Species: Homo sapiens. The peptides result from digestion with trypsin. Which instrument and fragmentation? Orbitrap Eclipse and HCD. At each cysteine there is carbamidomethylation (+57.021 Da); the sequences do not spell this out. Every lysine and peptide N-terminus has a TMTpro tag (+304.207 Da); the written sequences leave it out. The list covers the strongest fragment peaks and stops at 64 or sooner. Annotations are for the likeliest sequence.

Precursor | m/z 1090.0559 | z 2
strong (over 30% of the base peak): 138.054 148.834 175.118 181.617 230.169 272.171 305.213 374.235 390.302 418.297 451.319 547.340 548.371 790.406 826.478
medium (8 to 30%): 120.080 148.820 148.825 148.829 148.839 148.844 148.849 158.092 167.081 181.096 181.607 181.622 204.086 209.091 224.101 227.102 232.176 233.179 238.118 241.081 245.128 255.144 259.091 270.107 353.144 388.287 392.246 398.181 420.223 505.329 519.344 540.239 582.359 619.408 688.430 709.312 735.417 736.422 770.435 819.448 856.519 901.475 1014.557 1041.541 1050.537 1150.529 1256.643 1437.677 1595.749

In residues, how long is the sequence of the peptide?
13 residues.

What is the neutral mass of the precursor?
It comes to 2178.097 Da, via (m/z − 1.00728) × 2.

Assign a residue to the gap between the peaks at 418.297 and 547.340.
The difference is 129.043, which corresponds to glutamate (E), residue mass 129.043.

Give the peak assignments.
451.319 y(1) +K, 582.359 y(2) +M, 826.478 y(4) +PF, 418.297 b(1) +I, 547.340 b(2) +E, 770.435 b(5)-H3PO4, 390.302 a(1), 519.344 a(2), 120.080 immonium F, 305.213 whole tag

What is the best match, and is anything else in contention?
IEPGS(+79.97)LNEEPFMK
Posterior probability: 99%

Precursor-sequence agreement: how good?
The calculated m/z equals 1090.0537; accordingly, the error equals +2.0 ppm.

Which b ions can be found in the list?
b1 and b2.